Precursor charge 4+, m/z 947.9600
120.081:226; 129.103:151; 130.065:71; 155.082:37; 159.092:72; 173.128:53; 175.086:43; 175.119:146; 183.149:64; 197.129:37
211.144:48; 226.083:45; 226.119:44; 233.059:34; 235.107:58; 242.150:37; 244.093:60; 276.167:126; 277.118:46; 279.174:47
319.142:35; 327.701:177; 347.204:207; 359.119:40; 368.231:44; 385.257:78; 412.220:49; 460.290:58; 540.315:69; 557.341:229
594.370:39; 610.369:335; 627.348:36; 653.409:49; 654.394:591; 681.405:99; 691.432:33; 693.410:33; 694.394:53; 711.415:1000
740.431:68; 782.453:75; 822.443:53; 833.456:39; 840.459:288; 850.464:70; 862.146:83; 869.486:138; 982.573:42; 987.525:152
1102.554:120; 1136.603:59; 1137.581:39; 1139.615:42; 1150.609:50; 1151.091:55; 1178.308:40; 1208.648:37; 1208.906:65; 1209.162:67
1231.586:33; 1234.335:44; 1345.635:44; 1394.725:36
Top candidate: [+42.0106]-ATNPLNKELDWASINGFC[+57.0215]EQLNEDFEGPPLATR 85%
Modifications: acetylation on the N-terminus and carbamidomethylation on C18; Intensity explained: 65%; Bond coverage: 12 of 32; Residues whose order the peaks leave open: A1-L21
Fragment annotation:
y7 711.42
y6 654.39
y8 840.46
y5 557.34
imm(F) 120.08
y3 347.20
y6²⁺ 327.70
y9 987.53
y1 175.12
y2 276.17
y10 1102.55
imm(W) 159.09
y5-NH3 540.32
int(PL-CO) 183.15
int(NE) 244.09
y4 460.29
y8-H2O 822.44
y7-NH3 694.39
y8-NH3²⁺ 412.22
int(PL) 211.14
y5²⁺ 279.17
int(FE) 277.12
int(NE-H2O) 226.08
y12 1345.64
int(NED) 359.12
int(GP) 155.08
int(QL) 242.15
int(NGF) 319.14
y7-H2O 693.41
y11 1231.59

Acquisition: The material is from Homo sapiens. Proteolysis: trypsin. Fragmentation | HCD.